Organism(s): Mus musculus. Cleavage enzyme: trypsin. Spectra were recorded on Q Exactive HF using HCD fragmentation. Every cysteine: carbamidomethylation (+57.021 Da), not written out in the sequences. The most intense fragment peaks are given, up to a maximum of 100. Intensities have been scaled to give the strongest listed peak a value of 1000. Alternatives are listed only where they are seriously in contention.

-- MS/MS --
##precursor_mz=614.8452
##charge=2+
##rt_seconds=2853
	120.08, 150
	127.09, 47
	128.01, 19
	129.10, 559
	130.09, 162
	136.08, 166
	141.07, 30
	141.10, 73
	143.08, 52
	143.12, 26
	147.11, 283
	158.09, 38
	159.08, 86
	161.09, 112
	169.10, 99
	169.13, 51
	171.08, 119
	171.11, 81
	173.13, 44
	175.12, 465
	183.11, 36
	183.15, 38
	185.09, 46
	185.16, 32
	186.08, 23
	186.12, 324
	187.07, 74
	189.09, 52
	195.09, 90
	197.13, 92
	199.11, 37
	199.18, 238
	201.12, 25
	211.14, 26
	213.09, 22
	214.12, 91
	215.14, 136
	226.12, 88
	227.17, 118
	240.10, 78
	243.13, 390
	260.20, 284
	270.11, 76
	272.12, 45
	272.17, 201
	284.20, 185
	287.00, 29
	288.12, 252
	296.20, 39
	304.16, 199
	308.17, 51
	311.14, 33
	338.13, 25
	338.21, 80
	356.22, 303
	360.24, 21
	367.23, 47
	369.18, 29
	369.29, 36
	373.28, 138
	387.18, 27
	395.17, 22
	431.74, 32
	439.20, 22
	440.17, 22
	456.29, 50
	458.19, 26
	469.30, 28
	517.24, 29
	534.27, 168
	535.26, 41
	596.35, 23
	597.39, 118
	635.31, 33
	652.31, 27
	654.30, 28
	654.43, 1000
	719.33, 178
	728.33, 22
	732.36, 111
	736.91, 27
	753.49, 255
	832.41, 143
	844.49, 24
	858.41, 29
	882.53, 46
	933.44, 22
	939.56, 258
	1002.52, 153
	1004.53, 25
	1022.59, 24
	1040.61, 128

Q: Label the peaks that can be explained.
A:
* 158.09 = y1-NH3
* 175.12 = y1
* 199.18 = a2
* 227.17 = b2
* 284.20 = b3
* 304.16 = y2
* 719.33 = y6
* 832.41 = y7
* 1002.52 = y9

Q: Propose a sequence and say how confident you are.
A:
1) ILGLLGKDDER (98%)

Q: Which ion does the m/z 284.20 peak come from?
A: The identity of the m/z 284.20 peak is b3: the first 3 residues (ILG), charge 1+.